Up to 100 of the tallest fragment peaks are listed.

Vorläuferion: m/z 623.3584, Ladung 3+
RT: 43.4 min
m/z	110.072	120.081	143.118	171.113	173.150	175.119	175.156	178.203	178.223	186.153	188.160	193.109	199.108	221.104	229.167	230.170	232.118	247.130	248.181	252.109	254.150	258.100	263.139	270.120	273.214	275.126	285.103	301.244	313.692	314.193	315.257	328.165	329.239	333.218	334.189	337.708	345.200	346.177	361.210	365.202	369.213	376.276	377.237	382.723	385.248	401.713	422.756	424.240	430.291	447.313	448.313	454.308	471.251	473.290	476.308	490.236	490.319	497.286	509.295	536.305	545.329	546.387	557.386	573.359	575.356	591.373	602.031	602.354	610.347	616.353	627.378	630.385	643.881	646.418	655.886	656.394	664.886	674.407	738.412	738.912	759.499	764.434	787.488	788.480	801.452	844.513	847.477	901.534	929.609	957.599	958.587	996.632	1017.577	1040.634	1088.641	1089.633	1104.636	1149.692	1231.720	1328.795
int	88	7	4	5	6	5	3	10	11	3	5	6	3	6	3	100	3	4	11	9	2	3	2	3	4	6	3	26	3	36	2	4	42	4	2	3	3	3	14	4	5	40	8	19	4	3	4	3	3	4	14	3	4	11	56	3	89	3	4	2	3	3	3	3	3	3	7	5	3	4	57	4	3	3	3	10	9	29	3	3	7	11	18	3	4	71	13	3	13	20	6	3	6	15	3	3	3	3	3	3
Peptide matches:
1) [+229.1629]-VFPTLGIM[+15.9949]HHNK[+229.1629] - almost certain, 99%
Modifications: a TMT 6/10/11-plex tag on the N-terminus, oxidation on M8 and a TMT 6/10/11-plex tag on K12
Calculated mass: 1867.0544 Da
Share of listed intensity explained: 77%
Bond coverage: 11 of 11
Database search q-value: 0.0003
Peptide ends: one end was not made by the enzyme
Residues whose order the peaks leave open: none
Fragment annotation:
mz,ion
110.072,imm H
120.081,imm F
143.118,LG-CO internal
171.113,LG internal
199.108,PT internal
230.170,whole tag
247.130,HH-CO internal
252.109,HN internal
275.126,HH internal
285.103,M[+15.9949]H internal
301.244,a1
314.193,y3^2
328.165,FPT-H2O internal
329.239,b1
346.177,FPT internal
369.213,PTLG internal
376.276,y1
382.723,y4^2
385.248,TLGI internal
448.313,a2
473.290,y2-NH3
476.308,b2
490.319,y2
573.359,b3
610.347,y3-NH3
627.378,y3
646.418,a4
656.394,b4-H2O
674.407,b4
759.499,a5
764.434,y4
787.488,b5
844.513,b6
847.477,y5-CH4SO
929.609,a7
957.599,b7
1017.577,y7-CH4SO
1040.634,b8-CH4SO
1104.636,b8
1231.720,y9-CH4SO

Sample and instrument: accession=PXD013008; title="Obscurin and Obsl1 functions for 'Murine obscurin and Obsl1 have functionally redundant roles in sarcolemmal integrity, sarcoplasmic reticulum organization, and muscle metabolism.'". The sample is from Mus musculus. Experimental condition: run type: fraction series; material: soleus muscle. Digestion enzyme: trypsin. Fragment spectra were generated by HCD and measured on LTQ Orbitrap Elite.